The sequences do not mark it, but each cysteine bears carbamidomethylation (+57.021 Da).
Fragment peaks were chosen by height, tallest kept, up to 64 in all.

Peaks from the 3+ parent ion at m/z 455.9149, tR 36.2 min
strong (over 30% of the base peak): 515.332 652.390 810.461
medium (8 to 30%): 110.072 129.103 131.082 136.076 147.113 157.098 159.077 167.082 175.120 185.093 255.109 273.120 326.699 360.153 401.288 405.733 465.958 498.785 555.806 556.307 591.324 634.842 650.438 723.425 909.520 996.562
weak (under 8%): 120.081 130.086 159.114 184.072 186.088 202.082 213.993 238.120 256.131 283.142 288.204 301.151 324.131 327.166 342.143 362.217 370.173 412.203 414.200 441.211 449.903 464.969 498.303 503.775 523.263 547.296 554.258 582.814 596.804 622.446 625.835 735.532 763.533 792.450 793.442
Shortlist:
- PSANSVSAHNLLR, confident, 99%
Modifications: none; Formula: C57H96N20O19; Calculated mass: 1364.7161 Da; Intensity explained: 77%; Protein: Spermatogenesis-associated protein 20 (SPATA20, Q8TB22); Organism: Homo sapiens; Measured neutral mass: 1364.723 Da
Peak assignments: {"y7": 810.46, "y5": 652.39, "y4": 515.33, "imm. H": 110.07, "y5^2+": 326.70, "a2": 157.10, "y12^2+": 634.84, "y6": 723.43, "y1": 175.12, "y9": 996.56, "y7^2+": 405.73, "b2": 185.09, "y9^2+": 498.79, "b2-H2O": 167.08, "y3": 401.29, "SA internal": 159.08, "y11^2+": 591.32, "SAN internal": 273.12, "SANS internal": 360.15, "y10^2+ M+1": 556.31, "y10^2+": 555.81, "SA-CO internal": 131.08, "SAN-H2O internal": 255.11, "b3": 256.13, "b3-H2O": 238.12, "y2": 288.20, "NS internal": 202.08, "AN internal": 186.09, "y4-NH3": 498.30, "b4": 370.17, "y6^2+": 362.22, "NSV internal": 301.15, "NSV-H2O internal": 283.14, "y7-H2O": 792.45, "y10-NH3^2+": 547.30, "y11-NH3^2+": 582.81, "y12-H2O^2+": 625.84, "NS-H2O internal": 184.07}

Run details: Source organism: Homo sapiens. For these spectra the fragmentation method was HCD.